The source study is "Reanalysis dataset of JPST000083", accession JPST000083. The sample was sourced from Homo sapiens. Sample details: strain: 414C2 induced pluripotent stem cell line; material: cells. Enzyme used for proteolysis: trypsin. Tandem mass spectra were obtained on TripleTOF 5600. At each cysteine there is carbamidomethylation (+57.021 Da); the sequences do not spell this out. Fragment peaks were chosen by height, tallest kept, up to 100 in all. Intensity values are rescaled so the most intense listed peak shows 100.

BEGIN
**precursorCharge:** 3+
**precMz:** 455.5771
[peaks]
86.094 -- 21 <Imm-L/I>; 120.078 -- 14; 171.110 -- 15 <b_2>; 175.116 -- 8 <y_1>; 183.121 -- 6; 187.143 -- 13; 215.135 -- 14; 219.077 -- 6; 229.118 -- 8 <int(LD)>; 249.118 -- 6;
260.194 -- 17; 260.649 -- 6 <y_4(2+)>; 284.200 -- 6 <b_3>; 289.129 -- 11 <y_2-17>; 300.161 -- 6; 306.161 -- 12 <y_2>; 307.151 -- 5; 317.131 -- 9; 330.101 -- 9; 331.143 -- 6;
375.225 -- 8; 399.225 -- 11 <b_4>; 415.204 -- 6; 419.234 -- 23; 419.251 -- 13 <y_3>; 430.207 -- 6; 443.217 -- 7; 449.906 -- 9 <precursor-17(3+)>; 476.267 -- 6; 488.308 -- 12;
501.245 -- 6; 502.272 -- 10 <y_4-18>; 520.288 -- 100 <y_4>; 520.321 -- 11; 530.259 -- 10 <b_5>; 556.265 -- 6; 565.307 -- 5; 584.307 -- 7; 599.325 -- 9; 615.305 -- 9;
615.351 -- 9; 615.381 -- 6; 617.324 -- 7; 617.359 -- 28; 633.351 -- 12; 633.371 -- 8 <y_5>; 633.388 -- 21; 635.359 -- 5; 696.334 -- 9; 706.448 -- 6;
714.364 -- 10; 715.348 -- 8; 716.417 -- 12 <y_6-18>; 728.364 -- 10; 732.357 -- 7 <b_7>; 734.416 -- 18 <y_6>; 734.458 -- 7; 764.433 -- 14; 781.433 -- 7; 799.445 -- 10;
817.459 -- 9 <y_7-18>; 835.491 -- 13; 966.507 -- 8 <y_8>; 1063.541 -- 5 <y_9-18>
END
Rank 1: VALDMTTLTIMR
ID confidence: secure
Modified residues: none
Monoisotopic mass: 1363.7203 Da
Cleavages seen: 10 of 11
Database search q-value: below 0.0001
Taxon: Homo sapiens
Measured neutral mass: 1363.709 Da
Order not fixed by the main ion series: V1-A2